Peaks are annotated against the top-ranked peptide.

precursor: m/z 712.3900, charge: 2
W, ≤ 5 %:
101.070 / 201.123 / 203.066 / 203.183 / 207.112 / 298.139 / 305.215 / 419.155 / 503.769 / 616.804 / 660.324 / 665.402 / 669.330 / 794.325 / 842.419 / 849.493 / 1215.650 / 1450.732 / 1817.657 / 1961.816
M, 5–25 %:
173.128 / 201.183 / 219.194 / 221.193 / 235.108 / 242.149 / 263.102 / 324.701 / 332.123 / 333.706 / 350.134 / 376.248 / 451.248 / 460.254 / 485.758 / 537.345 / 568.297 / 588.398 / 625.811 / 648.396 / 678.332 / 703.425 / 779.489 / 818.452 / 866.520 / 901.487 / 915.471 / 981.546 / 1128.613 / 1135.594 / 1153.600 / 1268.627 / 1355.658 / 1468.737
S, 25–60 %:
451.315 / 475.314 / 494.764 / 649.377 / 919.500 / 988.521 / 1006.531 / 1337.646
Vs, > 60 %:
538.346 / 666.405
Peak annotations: {"y2": 538.346, "y6": 988.521, "y1": 451.315, "y6++": 494.764, "y6-H2O++": 485.758, "y5": 901.487, "y5++": 451.248, "whole tag": 305.215}
Best candidate: [iTRAQ8plex]-MSYP[Oxidation]SSK[iTRAQ8plex] (confidence 95%)
Modified residues: an iTRAQ 8-plex tag on the N-terminus, oxidation on P4 and an iTRAQ 8-plex tag on K7 | Calculated mass: 1422.7638 Da | Explained intensity: 26% | Bonds covered: 4 of 6 | Residues the ladder does not order: Y3-S5

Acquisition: Sampled organism(s): Phaeodactylum tricornutum. Sample conditions: material: cells; fraction: fraction 4. Instrument | LTQ Orbitrap Velos.